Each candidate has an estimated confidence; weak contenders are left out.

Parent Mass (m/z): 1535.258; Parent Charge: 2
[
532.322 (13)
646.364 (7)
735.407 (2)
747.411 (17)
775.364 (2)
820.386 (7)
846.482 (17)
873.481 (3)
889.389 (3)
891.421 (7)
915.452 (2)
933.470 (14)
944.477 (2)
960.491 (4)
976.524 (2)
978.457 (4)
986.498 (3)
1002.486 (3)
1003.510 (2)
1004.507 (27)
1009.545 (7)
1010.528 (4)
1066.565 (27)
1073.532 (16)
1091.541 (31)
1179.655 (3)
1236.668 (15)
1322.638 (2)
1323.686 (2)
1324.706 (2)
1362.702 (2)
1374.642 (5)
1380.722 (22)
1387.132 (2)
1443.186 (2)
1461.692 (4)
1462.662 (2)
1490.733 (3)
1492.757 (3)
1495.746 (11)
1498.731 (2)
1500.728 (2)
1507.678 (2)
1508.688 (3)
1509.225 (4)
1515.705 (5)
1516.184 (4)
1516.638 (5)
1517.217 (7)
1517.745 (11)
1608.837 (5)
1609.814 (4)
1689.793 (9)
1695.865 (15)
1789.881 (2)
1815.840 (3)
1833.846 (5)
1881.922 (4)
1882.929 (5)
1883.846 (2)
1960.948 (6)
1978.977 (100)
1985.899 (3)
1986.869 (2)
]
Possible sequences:
1) ALLEMDFLASPGESLDGSGLGYVTNPIFR (confident)
Modifications: none; Formula: C138H213N33O44S; Intensity explained: 79%; Backbone bonds with an ion: 19 of 28; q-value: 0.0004; Observed mass: 3068.501 Da; Residues the ladder does not order: A1-L2, L3-F7, G12-E13, P26-R29
Peak annotations: 532.32 is y4; 646.36 is y5; 747.41 is y6; 820.39 is b7; 846.48 is y7; 915.45 is b8-18; 933.47 is b8; 986.50 is b9-18; 1004.51 is b9; 1009.55 is y8; 1066.57 is y9; 1073.53 is b10-18; 1091.54 is b10; 1179.66 is y10; 1236.67 is y11; 1323.69 is y12; 1362.70 is y13-18; 1374.64 is b13; 1380.72 is y13; 1443.19 is y27^2; 1461.69 is b14; 1490.73 is y28-18^2; 1495.75 is y14; 1608.84 is y15; 1689.79 is b16; 1695.87 is y16; 1815.84 is b18-18; 1833.85 is b18; 1881.92 is y18; 1882.93 is y18+i; 1960.95 is y19-18; 1978.98 is y19

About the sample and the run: Proteolysis: trypsin. Mass spectrometer: LTQ Orbitrap Velos. Fragmentation method: CID.